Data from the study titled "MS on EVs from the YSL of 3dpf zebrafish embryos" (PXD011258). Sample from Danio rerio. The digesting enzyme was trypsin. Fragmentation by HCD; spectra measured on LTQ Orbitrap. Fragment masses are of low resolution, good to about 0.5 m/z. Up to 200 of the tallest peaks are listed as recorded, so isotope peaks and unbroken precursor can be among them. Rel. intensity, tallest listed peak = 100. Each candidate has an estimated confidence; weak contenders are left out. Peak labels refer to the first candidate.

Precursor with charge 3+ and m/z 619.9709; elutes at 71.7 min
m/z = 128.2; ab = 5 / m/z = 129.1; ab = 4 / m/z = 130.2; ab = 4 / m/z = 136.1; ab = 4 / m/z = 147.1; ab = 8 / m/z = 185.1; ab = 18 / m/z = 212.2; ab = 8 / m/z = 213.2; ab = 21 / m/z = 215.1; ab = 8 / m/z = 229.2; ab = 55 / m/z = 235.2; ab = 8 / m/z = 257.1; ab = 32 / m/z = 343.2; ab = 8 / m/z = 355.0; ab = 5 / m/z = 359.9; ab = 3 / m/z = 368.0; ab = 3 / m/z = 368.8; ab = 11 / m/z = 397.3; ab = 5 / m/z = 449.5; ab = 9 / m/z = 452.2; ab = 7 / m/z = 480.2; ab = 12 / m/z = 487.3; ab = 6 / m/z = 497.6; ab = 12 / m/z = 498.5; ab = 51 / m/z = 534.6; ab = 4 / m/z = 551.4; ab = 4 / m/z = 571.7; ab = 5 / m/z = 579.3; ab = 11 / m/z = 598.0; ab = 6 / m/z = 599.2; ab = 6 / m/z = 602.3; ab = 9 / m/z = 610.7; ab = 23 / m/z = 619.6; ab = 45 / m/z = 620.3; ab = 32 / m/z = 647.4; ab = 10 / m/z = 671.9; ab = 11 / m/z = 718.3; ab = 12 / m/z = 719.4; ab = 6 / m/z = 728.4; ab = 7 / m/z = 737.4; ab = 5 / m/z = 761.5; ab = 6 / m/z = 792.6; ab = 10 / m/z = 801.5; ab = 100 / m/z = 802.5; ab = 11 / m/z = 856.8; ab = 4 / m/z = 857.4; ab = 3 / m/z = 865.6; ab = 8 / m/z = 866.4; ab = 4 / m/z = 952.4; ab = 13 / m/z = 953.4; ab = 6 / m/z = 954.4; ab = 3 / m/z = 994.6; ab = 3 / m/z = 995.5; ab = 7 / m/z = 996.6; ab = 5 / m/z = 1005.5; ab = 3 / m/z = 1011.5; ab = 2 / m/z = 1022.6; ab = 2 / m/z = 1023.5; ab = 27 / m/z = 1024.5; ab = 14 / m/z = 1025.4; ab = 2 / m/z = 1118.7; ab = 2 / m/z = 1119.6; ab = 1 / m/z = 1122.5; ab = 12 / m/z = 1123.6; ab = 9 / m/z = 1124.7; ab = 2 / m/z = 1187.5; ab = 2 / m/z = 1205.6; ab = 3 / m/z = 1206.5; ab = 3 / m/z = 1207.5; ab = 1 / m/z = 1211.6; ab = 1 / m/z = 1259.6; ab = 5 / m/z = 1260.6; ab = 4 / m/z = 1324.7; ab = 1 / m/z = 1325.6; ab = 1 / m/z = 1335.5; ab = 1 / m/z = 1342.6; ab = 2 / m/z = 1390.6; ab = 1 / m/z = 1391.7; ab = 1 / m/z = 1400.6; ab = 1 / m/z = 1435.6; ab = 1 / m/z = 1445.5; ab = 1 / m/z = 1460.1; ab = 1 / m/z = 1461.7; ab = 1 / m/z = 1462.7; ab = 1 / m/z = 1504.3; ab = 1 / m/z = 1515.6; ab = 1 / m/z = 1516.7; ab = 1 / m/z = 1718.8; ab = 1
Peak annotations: 147.1 -> y1 | 397.3 -> y3 | 647.4 -> y5 | 718.3 -> y6 | 865.6 -> y7 | 952.4 -> y8 | 1023.5 -> y9 | 1122.5 -> y10 | 1259.6 -> y11 | 1390.6 -> y12 | 801.5 -> y14^2+ | 534.6 -> y14^3+ | 128.2 -> b1 | 257.1 -> b2 | 599.2 -> b5 | 368.8 -> b6^2+ | 497.6 -> b9^2+ | 1211.6 -> b11 | 1461.7 -> b13 | 1005.5 -> y9-H2O | 792.6 -> y14-H2O^2+ | 229.2 -> a2 | 136.1 -> imm. Y | 719.4 -> y6 isotope | 866.4 -> y7 isotope | 953.4 -> y8 isotope | 1024.5 -> y9 isotope | 1123.6 -> y10 isotope | 1260.6 -> y11 isotope | 1391.7 -> y12 isotope
Proposed sequence: (+26.02)-TEPNMHVASFAYSHIK (prob. 0.85) / other (prob. 0.15)
Modified residues: an acetaldehyde adduct on the N-terminus
Calculated mass: 1856.8880 Da
Error: +1.6 ppm
Explained intensity: 49%
Bonds covered: 12 of 15
Neutral mass: 1856.891 Da